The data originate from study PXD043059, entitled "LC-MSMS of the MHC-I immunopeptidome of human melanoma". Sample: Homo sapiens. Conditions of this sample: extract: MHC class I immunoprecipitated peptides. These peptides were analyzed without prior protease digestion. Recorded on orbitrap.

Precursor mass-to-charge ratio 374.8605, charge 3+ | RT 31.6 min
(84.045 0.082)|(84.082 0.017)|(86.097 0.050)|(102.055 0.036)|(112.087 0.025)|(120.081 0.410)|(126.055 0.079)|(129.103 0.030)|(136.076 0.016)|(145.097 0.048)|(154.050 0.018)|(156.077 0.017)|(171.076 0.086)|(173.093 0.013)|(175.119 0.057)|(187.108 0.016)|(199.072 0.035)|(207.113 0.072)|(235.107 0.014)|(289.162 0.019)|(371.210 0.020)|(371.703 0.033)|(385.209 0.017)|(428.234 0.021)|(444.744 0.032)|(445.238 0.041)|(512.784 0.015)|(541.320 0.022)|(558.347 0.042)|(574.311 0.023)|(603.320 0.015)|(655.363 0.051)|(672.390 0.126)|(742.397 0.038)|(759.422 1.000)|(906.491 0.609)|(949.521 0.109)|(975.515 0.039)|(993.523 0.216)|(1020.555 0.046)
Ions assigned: y1 +R = 175.119 | y2 +N = 289.162 | y4 +LR = 558.347 | y5 +N = 672.390 | y6 +S = 759.422 | y7 +F = 906.491 | y8 +S = 993.523 | y3-NH3 = 428.234 | y4-NH3 = 541.320 | y5-NH3 = 655.363 | y6-NH3 = 742.397 | y6-H2O++ = 371.210 | y6-NH3++ = 371.703 | y7-H2O++ = 444.744 | y7-NH3++ = 445.238 | y8-H2O = 975.515 | b2-H2O = 199.072 | a1 = 102.055 | internal SF-CO = 207.113 | internal SF = 235.107 | Imm-E-H2O = 84.045 | Imm-L/I = 86.097 | Imm-R-NH3 = 112.087 | Imm-F = 120.081
Sequences that fit: {"ESFSNLRNR": "99%"}
Chemical formula: C46H75N17O16; Precursor error: +1.7 ppm; Source protein: Eukaryotic translation initiation factor 5B (EIF5B, O60841); Taxon: Homo sapiens; Precursor neutral mass: 1121.560 Da